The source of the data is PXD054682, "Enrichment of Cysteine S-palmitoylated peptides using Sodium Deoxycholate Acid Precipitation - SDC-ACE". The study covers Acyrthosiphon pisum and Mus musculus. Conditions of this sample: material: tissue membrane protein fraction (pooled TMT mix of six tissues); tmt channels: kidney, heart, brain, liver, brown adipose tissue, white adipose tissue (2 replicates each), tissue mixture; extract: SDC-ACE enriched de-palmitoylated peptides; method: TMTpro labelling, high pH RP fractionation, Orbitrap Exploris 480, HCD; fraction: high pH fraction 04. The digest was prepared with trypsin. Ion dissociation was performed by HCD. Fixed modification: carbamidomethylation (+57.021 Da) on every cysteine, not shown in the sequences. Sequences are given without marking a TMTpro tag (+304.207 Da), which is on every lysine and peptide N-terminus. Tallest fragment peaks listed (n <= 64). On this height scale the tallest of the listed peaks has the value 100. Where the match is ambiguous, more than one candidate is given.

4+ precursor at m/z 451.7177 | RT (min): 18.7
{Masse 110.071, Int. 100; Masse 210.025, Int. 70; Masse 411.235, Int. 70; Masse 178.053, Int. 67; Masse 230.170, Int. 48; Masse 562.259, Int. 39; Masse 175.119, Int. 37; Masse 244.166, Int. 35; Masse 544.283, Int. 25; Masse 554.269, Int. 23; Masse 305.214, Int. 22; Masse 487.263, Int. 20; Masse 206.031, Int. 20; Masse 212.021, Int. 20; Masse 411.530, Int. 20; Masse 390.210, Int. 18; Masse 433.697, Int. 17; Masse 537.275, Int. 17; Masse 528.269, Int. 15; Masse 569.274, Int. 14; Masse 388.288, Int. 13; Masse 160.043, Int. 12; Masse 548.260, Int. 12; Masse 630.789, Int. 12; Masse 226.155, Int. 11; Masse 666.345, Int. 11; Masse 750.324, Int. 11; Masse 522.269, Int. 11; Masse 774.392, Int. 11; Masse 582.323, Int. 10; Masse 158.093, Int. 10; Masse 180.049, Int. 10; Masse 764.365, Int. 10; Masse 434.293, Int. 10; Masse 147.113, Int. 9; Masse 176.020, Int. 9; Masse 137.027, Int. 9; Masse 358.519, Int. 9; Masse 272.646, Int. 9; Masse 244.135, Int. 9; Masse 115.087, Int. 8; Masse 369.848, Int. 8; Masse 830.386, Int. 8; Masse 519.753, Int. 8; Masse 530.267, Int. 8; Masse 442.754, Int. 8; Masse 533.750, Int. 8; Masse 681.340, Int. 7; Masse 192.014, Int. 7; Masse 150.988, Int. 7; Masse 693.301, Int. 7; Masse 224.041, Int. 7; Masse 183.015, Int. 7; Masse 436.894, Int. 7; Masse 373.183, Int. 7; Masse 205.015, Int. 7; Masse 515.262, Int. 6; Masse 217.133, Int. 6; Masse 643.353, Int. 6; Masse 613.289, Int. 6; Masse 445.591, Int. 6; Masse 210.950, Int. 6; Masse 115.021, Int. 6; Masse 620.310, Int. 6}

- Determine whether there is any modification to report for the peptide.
  No, none.

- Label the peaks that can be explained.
    110.071 Imm-H
  562.259 b7 2+
  175.119 y1
  544.283 y5
  305.214 tag ion
  487.263 y4
  390.210 y3
  630.789 b8 2+
  158.093 y1-NH3
  272.646 y5 2+
  244.135 y4 2+
  533.750 b6 2+
  681.340 y6
  693.301 y12 2+
  373.183 y3-NH3
  613.289 y11 2+

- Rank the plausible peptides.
    NCSDREGHGPNTR (99%)

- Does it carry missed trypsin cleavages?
  1 missed: after R5.

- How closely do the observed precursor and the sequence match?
  Calc. m/z 451.7173, error +0.8 ppm.